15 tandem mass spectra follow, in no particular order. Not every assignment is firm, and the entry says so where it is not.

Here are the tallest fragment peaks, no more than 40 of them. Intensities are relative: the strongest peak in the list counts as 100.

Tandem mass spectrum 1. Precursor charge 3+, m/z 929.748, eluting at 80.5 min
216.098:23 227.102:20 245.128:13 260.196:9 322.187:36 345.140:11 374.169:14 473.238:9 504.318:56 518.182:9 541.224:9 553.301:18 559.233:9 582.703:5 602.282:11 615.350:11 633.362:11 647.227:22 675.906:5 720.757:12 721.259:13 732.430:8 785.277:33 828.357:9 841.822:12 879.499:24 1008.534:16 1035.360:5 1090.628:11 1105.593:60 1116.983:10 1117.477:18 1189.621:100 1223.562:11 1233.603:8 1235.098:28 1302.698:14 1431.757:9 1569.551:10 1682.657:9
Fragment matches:
- b2, 216.098
- y2, 260.196
- b3, 345.140
- internal-PEF, 374.169
- internal-PEFV, 473.238
- y4, 504.318
- y9++, 553.301
- internal-PEFVE, 602.282
- y5-H2O, 615.350
- y5, 633.362
- y6, 732.430
- y7, 879.499
- y8, 1008.534
- b9, 1035.360
- y9, 1105.593
- y18++, 1116.983
- y18++ M+1, 1117.477
- b13, 1569.551
Match: SQEPLPDDDEEFELPEFVEPFLK with a calcium ion in place of two protons (+37.947 Da); the site is not settled
Match confidence: 90%
Alternative assignments: none
Species: Homo sapiens

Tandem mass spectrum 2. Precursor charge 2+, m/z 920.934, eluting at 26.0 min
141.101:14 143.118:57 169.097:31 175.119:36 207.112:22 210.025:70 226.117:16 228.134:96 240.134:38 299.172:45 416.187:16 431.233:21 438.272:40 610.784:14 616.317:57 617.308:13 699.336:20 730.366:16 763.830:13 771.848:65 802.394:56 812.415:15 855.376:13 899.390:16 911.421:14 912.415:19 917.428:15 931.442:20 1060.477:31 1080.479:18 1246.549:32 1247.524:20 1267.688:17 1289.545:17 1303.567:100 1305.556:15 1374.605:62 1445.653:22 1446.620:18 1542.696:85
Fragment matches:
- internal-AP-CO, 141.101
- a1, 143.118
- internal-AP, 169.097
- y1, 175.119
- internal-GAP, 226.117
- b2, 228.134
- internal-APA, 240.134
- b3, 299.172
- y3, 431.233
- y5, 616.317
- y14++, 771.848
- y6, 802.394
- p-NH3++, 912.415
- y7, 931.442
- y8, 1060.477
- y10, 1246.549
- y11, 1303.567
- y12, 1374.605
- y13, 1445.653
- y14, 1542.696
Match: [Carbamidomethyl]-LGAPAAGGEEEWGQQQR
Match confidence: 70%
Alternative assignments: none

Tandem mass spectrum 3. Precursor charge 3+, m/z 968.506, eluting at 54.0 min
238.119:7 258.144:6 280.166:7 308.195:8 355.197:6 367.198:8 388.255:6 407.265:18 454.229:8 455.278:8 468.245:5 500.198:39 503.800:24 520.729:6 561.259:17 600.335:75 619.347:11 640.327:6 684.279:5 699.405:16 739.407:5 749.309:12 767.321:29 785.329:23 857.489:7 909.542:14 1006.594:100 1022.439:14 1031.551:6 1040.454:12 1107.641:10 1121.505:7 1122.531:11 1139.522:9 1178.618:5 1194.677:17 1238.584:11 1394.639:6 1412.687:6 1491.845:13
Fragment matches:
- y2-NH3, 258.144
- internal-PPI, 308.195
- internal-PGTV, 355.197
- y3, 388.255
- internal-PPIV, 407.265
- internal-PDIQ, 454.229
- y8++, 455.278
- b4, 500.198
- y9++, 503.800
- y5, 600.335
- internal-PPIVPD, 619.347
- b6, 684.279
- y6, 699.405
- b7-H2O, 767.321
- b7, 785.329
- y8, 909.542
- y9, 1006.594
- b10-H2O, 1022.439
- b10, 1040.454
- y10, 1107.641
- b11-H2O, 1121.505
- b11, 1139.522
- y11, 1194.677
- b12, 1238.584
- b14-H2O, 1394.639
- y14, 1491.845
Match: [Carbamidomethyl]-SPEEPSTPGTVVSSPSISTPPIVPDIQK
Match confidence: 55%
Alternative assignments: SPE[Carbamidomethyl]EPSTPGTVVSSPSISTPPIVPDIQK, 5%; SPEE[Carbamidomethyl]PSTPGTVVSSPSISTPPIVPDIQK, 5%
The site of the modification is ambiguous.

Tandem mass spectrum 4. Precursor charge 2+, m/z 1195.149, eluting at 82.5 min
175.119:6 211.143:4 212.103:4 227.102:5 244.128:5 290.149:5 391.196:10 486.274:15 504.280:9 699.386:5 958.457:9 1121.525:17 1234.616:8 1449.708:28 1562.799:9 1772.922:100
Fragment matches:
- y1, 175.119
- internal-LP, 211.143
- internal-GPG, 212.103
- b3, 244.128
- internal-AAF, 290.149
- b4, 391.196
- b5-H2O, 486.274
- b5, 504.280
- y7, 699.386
- y9, 958.457
- y10, 1121.525
- y11, 1234.616
- y13, 1449.708
- y14, 1562.799
- y16, 1772.922
Match: TAAFLLPILSQIYSD[Carbamidomethyl]GPGEALR
Match confidence: 55%
Alternative assignments: TAAFLLPILSQIYSDGPGE[Carbamidomethyl]ALR, 20%
The site of the modification is ambiguous.

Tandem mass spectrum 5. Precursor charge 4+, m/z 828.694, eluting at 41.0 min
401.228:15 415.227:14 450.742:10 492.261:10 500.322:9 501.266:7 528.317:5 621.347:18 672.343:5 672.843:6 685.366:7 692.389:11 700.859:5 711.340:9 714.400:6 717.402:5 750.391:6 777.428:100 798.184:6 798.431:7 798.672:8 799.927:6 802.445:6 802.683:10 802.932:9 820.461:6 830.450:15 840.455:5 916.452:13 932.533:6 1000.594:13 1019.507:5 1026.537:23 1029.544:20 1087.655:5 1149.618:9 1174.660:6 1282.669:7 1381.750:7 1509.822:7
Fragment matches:
- b11+++, 401.228
- b7++, 415.227
- b8++, 450.742
- b9-H2O++, 492.261
- b9++, 501.266
- b5, 621.347
- b6, 692.389
- y6, 714.400
- b15++, 777.428
Match: IRHVDAHATLSD[Dehydrated]GVVVQVM[Oxidation]GLLSNSGQPERK
Match confidence: 20%
Alternative assignments: IRHVDAHAT[Dehydrated]LSDGVVVQVM[Oxidation]GLLSNSGQPERK, 10%; IRHVDAHATLS[Dehydrated]DGVVVQVM[Oxidation]GLLSNSGQPERK, 5%
The site of the modification is ambiguous.

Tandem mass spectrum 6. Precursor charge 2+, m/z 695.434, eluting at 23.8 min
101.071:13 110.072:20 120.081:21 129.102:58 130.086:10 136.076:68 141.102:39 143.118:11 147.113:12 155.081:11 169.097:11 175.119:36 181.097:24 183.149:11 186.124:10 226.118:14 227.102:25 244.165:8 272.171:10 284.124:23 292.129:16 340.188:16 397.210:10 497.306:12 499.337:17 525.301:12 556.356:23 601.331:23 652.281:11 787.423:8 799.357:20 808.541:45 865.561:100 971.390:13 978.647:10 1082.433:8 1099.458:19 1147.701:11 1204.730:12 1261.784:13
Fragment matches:
- b2-NH3, 169.097
- y1, 175.119
- b2, 186.124
- internal-GPE, 284.124
- internal-PEL, 340.188
- internal-GPEL, 397.210
- a5, 497.306
- b5, 525.301
- y4, 556.356
- y7, 865.561
- y8, 978.647
- y10, 1204.730
Match: KGPELPLVPVK[Carbamidomethyl]R
Match confidence: 70%
Alternative assignments: none

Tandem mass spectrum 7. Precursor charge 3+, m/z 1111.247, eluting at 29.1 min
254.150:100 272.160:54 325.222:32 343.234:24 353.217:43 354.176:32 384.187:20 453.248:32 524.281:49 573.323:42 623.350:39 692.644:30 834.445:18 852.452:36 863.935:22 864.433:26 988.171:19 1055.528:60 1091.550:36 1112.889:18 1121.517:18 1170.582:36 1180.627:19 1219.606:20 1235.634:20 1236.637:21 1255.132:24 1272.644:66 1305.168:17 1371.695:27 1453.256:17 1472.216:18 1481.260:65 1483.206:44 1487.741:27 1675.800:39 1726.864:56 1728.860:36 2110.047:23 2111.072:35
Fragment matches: no ion series assigned
Match: not identified

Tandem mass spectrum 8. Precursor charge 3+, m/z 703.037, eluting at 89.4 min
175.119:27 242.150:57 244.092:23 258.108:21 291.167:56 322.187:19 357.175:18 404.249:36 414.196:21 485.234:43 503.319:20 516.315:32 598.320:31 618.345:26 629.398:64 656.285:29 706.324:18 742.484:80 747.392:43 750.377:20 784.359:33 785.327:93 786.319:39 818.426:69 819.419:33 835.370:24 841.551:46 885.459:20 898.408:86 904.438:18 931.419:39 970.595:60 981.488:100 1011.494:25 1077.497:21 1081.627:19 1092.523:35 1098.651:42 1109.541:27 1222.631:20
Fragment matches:
- b2, 242.150
- y3, 291.167
- internal-D[Carbamidomethyl]AL, 357.175
- y4, 404.249
- b3, 414.196
- b4, 485.234
- y5, 503.319
- b5, 598.320
- y6, 618.345
- y7, 747.392
- y8, 818.426
- b8, 885.459
- y9, 981.488
- y10-NH3, 1092.523
- y10, 1109.541
- y11, 1222.631
Match: IQD[Carbamidomethyl]ALSTVLQYAEDVLSGK
Match confidence: 60%
Alternative assignments: [Carbamidomethyl]-IQDALSTVLQYAEDVLSGK, 10%
The site of the modification is ambiguous.

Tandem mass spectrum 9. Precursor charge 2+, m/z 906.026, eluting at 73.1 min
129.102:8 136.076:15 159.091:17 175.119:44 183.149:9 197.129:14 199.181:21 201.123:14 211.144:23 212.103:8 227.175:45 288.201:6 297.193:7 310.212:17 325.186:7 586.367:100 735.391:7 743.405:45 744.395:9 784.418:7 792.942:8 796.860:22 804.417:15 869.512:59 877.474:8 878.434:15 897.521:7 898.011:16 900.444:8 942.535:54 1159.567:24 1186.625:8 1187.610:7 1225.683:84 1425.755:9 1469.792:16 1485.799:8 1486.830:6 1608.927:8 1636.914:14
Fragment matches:
- y1, 175.119
- internal-PL-CO, 183.149
- internal-VP, 197.129
- a2, 199.181
- internal-PL, 211.144
- b2, 227.175
- y2, 288.201
- internal-LVP, 310.212
- y5, 586.367
- y13++, 743.405
- y14-NH3++, 784.418
- y14++, 792.942
- b8, 869.512
- p-NH3++, 897.521
- y8, 942.535
- y10-NH3, 1159.567
- b11, 1225.683
- y13, 1485.799
- a15, 1608.927
- b15, 1636.914
Match: LLVPLVPDLQDVAQLR with a sodium ion in place of a proton (+21.982 Da) (unlocalised)
Match confidence: 40%
Alternative assignments: none

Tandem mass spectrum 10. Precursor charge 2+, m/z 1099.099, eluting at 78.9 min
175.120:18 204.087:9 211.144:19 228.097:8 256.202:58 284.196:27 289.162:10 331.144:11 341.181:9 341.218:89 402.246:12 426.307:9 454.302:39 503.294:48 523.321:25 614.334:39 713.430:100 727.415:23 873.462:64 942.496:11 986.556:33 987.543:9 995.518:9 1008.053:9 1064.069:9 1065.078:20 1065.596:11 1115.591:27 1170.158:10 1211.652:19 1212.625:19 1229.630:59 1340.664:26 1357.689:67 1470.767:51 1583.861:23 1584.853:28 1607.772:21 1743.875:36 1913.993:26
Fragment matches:
- y1, 175.120
- internal-PI, 211.144
- a2, 256.202
- b2, 284.196
- y2, 289.162
- internal-GLC[Carbamidomethyl], 331.144
- b3, 341.218
- y3, 402.246
- a4, 426.307
- b4, 454.302
- y4, 503.294
- b5, 614.334
- y6, 713.430
- b6, 727.415
- y7, 873.462
- y9, 1115.591
- b10, 1211.652
- y10, 1229.630
- y11-NH3, 1340.664
- y11, 1357.689
- y12, 1470.767
- y13, 1583.861
- y13 M+1, 1584.853
- y14, 1743.875
- y16, 1913.993
Match: [Carbamidomethyl]-ILGLC[Carbamidomethyl]LLQNELC[Carbamidomethyl]PITLNR
Match confidence: 70%
Alternative assignments: none

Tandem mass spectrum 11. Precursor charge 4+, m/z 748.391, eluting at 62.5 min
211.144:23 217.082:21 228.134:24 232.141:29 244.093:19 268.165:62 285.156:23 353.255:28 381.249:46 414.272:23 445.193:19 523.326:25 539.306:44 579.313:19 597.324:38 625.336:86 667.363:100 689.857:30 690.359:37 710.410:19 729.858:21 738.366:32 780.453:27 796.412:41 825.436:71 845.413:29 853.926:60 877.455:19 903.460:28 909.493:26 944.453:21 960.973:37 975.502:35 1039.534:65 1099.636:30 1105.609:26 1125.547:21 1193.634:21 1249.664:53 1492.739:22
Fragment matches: no ion series assigned
Match: no peptide assigned

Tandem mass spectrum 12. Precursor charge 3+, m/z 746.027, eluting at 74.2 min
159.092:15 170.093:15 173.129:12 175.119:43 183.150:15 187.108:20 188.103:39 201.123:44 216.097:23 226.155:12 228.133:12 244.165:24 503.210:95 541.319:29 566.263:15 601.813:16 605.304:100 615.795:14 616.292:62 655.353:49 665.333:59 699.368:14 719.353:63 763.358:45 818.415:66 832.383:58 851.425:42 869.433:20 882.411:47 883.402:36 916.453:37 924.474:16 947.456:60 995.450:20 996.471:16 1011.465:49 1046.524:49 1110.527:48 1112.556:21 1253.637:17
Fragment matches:
- y1, 175.119
- a2, 188.103
- b2, 216.097
- b5, 503.210
- y5, 605.304
- b6, 616.292
- y6-CH4SO, 655.353
- y6, 719.353
- b7, 763.358
- y7-CH4SO, 818.415
- b8-H2O, 832.383
- y7, 882.411
- y8-CH4SO, 947.456
- b9-H2O, 995.450
- y8, 1011.465
- y18++, 1046.524
- y9, 1110.527
Match: [Carbamidomethyl]-SAATDIFSYLVEYNPSM[Oxidation]VR
Match confidence: 70%
Alternative assignments: none

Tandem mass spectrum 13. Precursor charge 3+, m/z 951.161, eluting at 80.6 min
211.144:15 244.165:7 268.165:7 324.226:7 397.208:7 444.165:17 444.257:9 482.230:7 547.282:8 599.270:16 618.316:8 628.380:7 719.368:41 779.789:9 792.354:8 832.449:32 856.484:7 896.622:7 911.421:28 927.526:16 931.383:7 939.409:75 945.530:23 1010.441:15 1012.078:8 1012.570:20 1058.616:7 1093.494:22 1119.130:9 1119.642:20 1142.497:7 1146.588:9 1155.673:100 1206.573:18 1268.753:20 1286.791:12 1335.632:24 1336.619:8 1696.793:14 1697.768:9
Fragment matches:
- internal-LP, 211.144
- internal-PGL, 268.165
- internal-LPL, 324.226
- internal-PGLE, 397.208
- b4, 444.165
- y5, 547.282
- y6, 618.316
- y7, 719.368
- b8, 792.354
- y8, 832.449
- a9, 911.421
- y9-H2O, 927.526
- b9, 939.409
- y9, 945.530
- y10, 1058.616
- b11, 1093.494
- y11, 1155.673
- b12, 1206.573
- y12, 1268.753
- b13, 1335.632
- b16, 1696.793
Match: C[Pyro-carbamidomethyl]GSRPPPGFPGLETM[Oxidation]LPLLLTAVSEGR
Match confidence: 70%
Alternative assignments: none

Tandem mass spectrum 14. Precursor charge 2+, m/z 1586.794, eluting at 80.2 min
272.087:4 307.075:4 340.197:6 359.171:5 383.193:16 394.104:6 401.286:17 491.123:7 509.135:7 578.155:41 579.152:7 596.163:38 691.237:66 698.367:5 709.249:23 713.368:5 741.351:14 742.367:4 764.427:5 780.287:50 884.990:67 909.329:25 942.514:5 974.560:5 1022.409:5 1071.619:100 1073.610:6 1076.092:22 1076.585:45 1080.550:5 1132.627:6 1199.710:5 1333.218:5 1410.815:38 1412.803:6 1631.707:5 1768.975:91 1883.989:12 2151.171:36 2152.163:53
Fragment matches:
- b2, 307.075
- internal-PNK, 340.197
- internal-PNF, 359.171
- internal-PAVD, 383.193
- b3, 394.104
- y3, 401.286
- b4-H2O, 491.123
- b4, 509.135
- b5-H2O, 578.155
- b5, 596.163
- b6-H2O, 691.237
- b6, 709.249
- y6, 764.427
- b7, 780.287
- y15++, 884.990
- b8, 909.329
- y16++, 942.514
- y8, 974.560
- b9, 1022.409
- y9, 1071.619
- y19++, 1076.092
- y19++ M+1, 1076.585
- y20++, 1132.627
- y10, 1199.710
- y12, 1410.815
- y15, 1768.975
- y16, 1883.989
- y19, 2151.171
- y19 M+1, 2152.163
Match: C[Pyro-carbamidomethyl]YSDSLAEIPAVDPNFPNKPPLTFDIIR
Match confidence: 70%
Alternative assignments: none

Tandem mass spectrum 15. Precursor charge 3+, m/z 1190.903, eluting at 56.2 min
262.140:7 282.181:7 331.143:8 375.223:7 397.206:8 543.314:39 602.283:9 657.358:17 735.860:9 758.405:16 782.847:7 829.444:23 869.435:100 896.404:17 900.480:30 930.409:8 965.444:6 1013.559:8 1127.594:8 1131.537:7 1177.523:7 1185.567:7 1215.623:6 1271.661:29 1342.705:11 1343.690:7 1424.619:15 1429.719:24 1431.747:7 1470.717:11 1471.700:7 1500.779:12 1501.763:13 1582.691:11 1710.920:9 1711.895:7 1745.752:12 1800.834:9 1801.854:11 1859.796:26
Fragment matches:
- internal-C[Carbamidomethyl]GL, 331.143
- internal-GLPE, 397.206
- internal-PEIFD, 602.283
- y12++, 735.860
- y7, 869.435
- b18++, 965.444
- y9, 1131.537
- y12, 1470.717
- y27-NH3++, 1471.700
- y15, 1800.834
Match: M[Oxidation]SVNYAAGLSPYADKGKC[Carbamidomethyl]GLPEIFDPPEELER at M+1
Match confidence: 55%
Alternative assignments: none

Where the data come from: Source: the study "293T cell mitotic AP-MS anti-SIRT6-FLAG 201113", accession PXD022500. The sample was obtained from Homo sapiens. Experimental condition: strain: HEK293T; material: cells; treatment: paclitaxel (mitotic arrest); time: mitosis; medium: DMEM with 10% fetal bovine serum; extract: anti-FLAG immunoprecipitation, in-gel digest. Proteins were digested with trypsin. Instrument used: Q Exactive HF. Fragmentation used: HCD.